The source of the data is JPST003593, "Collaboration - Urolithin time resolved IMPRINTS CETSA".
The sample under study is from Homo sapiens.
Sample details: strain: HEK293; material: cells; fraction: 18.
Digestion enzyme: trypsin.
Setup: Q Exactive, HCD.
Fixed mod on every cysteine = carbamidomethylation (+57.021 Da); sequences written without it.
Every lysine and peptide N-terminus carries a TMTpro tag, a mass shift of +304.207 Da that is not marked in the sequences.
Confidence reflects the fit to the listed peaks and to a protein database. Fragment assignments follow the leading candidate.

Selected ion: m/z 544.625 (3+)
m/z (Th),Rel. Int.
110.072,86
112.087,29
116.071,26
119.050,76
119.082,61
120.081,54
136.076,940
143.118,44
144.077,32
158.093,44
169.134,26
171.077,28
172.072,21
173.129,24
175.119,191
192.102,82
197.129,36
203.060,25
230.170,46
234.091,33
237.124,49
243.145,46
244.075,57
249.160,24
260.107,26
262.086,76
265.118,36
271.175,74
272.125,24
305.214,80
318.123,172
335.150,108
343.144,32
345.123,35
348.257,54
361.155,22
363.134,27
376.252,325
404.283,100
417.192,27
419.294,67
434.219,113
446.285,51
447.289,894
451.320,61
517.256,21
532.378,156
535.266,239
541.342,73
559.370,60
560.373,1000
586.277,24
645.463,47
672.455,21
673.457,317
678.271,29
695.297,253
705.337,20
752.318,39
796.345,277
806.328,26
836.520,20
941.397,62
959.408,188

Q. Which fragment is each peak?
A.
m/z 175.119: y1 +R
m/z 335.150: y2 +C
m/z 434.219: y3 +V
m/z 535.266: y4 +T
m/z 695.297: y5 +C
m/z 796.345: y6 +T
m/z 959.408: y7 +Y
m/z 376.252: b1 +A
m/z 447.289: b2 +A
m/z 560.373: b3 +L
m/z 673.457: b4 +I
m/z 836.520: b5 +Y
m/z 158.093: y1-17
m/z 318.123: y2-17
m/z 417.192: y3-17
m/z 517.256: y4-18
m/z 678.271: y5-17
m/z 941.397: y7-18
m/z 348.257: a1
m/z 419.294: a2
m/z 532.378: a3
m/z 645.463: a4
m/z 234.091: internal TC-28
m/z 237.124: internal YT-28
m/z 244.075: internal TC-18
m/z 260.107: internal VC
m/z 262.086: internal TC
m/z 265.118: internal YT
m/z 343.144: internal CTV-18
m/z 345.123: internal TCT-18
m/z 361.155: internal CTV
m/z 363.134: internal TCT
m/z 112.087: imm R-17
m/z 136.076: imm Y
m/z 305.214: cleaved tag

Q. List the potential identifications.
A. AALIYTCTVCR
Est. probability: 99%

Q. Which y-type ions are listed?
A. y1, y2, y3, y4, y5, y6 and y7.

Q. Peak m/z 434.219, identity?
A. The peak at m/z 434.219 is y3: the last 3 residues (VCR), charge 1+.